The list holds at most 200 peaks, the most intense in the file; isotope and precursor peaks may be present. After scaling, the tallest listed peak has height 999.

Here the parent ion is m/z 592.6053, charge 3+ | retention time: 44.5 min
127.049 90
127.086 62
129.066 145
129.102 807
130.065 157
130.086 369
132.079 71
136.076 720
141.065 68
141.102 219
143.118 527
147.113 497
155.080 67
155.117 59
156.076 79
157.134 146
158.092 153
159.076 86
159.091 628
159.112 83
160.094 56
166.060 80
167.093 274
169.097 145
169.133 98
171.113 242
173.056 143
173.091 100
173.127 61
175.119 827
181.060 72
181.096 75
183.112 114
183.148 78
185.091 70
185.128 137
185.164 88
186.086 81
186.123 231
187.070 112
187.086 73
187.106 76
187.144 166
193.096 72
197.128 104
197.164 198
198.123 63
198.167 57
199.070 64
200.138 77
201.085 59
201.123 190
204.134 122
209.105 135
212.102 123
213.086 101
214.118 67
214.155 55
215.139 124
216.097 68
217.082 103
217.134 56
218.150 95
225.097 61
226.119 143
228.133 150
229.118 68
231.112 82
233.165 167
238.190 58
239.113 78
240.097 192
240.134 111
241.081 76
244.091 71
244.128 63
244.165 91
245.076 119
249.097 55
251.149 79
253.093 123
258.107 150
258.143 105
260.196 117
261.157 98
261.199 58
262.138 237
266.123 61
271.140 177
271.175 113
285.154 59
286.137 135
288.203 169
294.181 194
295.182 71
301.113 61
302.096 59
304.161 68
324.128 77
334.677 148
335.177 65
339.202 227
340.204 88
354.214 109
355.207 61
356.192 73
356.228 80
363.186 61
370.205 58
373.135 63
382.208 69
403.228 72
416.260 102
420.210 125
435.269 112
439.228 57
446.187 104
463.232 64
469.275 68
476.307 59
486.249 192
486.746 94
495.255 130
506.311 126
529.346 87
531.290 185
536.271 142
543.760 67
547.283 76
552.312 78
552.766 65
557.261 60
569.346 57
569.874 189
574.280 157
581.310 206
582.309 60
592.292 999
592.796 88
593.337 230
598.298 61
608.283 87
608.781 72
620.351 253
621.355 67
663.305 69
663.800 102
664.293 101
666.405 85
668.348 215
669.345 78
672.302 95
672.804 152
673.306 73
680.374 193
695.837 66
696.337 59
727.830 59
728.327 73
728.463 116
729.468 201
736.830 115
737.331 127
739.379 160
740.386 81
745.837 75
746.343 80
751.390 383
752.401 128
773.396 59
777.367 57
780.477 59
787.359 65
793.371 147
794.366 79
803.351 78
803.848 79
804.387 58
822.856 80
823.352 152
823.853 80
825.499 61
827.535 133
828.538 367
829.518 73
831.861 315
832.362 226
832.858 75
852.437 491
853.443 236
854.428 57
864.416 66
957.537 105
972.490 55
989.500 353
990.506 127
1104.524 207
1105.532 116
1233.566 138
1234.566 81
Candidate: LGDEQEDHTMNAFLR (confidence 99%)
PTMs: none | Molecular formula: C74H114N22O27S | Calculated mass: 1774.7944 Da | Precursor error: -0.2 ppm | Matched intensity: 28% | Bond coverage: 13 of 14 | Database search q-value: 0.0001 | Source protein: Antitoxin PrlF (prlF, P15373) | Protein positions: 57-71 | Taxon: Escherichia coli | Precursor neutral mass: 1774.794 Da | Order taken from the database: E4-Q5
Labelled peaks:
175.119  y1+
288.203  y2+
435.269  y3+
506.311  y4+
620.351  y5+
751.390  y6+
852.437  y7+
989.500  y8+
495.255  y8++
1104.524  y9+
552.766  y9++
1233.566  y10+
745.837  y12++
803.351  y13++
831.861  y14++
171.113  b2+
286.137  b3+
158.092  y1-NH3+
271.175  y2-NH3+
486.249  y8-H2O++
543.760  y9-H2O++
608.283  y10-H2O++
672.804  y11-NH3++
736.830  y12-H2O++
737.331  y12-NH3++
822.856  y14-H2O++
823.352  y14-NH3++
143.118  a2+
258.143  a3+
302.096  internal GDE
373.135  internal DEQ
486.746  y8-H2O++ isotope
608.781  y10-H2O++ isotope
621.355  y5+ isotope
673.306  y11-NH3++ isotope
746.343  y12++ isotope
803.848  y13++ isotope
823.853  y14-NH3++ isotope
832.362  y14++ isotope
832.858  y14++ 2nd isotope
853.443  y7+ isotope
990.506  y8+ isotope
1105.532  y9+ isotope
1234.566  y10+ isotope

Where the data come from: The biological material was derived from Escherichia coli. For digestion, trypsin was used. Spectra were acquired by HCD fragmentation; the instrument was Q Exactive.